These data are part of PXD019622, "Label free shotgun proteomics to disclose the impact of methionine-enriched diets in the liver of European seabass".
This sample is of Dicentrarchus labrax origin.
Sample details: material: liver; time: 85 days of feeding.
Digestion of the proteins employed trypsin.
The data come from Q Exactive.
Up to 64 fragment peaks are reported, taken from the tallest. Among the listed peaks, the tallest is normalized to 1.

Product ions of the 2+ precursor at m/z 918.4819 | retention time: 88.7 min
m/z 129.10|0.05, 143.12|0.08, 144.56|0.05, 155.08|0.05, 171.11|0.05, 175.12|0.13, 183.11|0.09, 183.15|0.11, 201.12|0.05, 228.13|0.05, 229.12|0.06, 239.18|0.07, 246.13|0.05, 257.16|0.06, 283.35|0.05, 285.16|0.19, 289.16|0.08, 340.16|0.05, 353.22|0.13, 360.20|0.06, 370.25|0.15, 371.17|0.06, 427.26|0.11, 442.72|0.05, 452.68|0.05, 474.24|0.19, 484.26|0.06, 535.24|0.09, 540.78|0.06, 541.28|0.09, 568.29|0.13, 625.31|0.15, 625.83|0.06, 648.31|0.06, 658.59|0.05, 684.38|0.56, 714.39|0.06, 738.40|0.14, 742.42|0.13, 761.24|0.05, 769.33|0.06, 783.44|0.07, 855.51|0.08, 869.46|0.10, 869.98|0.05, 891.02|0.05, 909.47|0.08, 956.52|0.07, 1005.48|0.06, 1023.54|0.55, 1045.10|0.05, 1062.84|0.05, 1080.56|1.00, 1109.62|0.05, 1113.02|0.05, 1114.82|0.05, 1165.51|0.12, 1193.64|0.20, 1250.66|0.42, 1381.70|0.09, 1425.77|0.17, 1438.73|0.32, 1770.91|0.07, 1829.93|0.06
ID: GLGGIGMGLGPGGQPINANR (99%)
Modified residues: none; Matched intensity: 63%; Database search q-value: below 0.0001; From protein: Heterogeneous nuclear ribonucleoprotein M (myef2, A0A8C4IT06); Position in protein: 310-329; Precursor neutral mass: 1834.949 Da; Order taken from the database: G1-L2, P11-G12, G13-Q14, P15-I16
What each peak is:
m/z 175.12: y1
m/z 289.16: y2
m/z 360.20: y3
m/z 474.24: y4
m/z 684.38: y6
m/z 869.46: y8
m/z 1023.54: y10
m/z 1080.56: y11
m/z 540.78: y11^2
m/z 1193.64: y12
m/z 1250.66: y13
m/z 625.83: y13^2
m/z 1381.70: y14
m/z 1438.73: y15
m/z 171.11: b2
m/z 228.13: b3
m/z 285.16: b4
m/z 568.29: b7-18
m/z 625.31: b8-18
m/z 738.40: b9-18
m/z 143.12: a2
m/z 257.16: a4
m/z 909.47: parent-18^2
m/z 155.08: internal-GP
m/z 340.16: internal-PGGQ